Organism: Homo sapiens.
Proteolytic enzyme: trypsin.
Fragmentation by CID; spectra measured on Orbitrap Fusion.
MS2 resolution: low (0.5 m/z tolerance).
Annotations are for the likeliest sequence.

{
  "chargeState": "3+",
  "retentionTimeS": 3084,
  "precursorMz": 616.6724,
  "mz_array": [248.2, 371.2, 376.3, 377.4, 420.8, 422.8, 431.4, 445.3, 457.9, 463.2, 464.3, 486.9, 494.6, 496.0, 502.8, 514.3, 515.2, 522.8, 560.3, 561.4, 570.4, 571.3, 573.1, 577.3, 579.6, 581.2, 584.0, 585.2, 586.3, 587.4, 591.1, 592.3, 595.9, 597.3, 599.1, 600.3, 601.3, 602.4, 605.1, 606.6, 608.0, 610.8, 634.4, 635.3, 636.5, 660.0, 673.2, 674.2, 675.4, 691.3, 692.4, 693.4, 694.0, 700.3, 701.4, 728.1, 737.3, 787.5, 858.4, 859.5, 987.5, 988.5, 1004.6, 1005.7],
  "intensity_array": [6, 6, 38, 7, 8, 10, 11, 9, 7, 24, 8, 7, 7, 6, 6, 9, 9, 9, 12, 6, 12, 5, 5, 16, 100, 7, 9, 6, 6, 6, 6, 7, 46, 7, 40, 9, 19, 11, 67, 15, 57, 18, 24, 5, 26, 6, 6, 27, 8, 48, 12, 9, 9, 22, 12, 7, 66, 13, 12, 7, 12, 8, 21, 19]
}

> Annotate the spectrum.
376.3 [y1], 463.2 [y2], 577.3 [y3], 634.4 [y4], 691.3 [y5], 431.4 [y6++], 496.0 [y7++], 514.3 [b3], 700.3 [b4], 787.5 [b5], 858.4 [b6], 987.5 [b7], 579.6 [b8++], 608.0 [b9++], 636.5 [b10++], 737.3 [b12++], 445.3 [y2-H2O], 560.3 [y3-NH3], 486.9 [y7-H2O++], 420.8 [b6-H2O++], 570.4 [b8-H2O++], 610.8 [parent-H2O+++], 377.4 [y1 isotope], 464.3 [y2 isotope], 561.4 [y3-NH3 isotope], 635.3 [y4 isotope], 692.4 [y5 isotope], 701.4 [b4 isotope], 859.5 [b6 isotope], 988.5 [b7 isotope]

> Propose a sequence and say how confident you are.
[+229.1629]-GNIWSAEK[+42.0106]GGNSK[+229.1629] (prob. 99%)

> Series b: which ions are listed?
b3, b4, b5, b6, b7, b8, b9, b10 and b12.

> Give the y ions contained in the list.
y1, y2, y3, y4, y5, y6 and y7.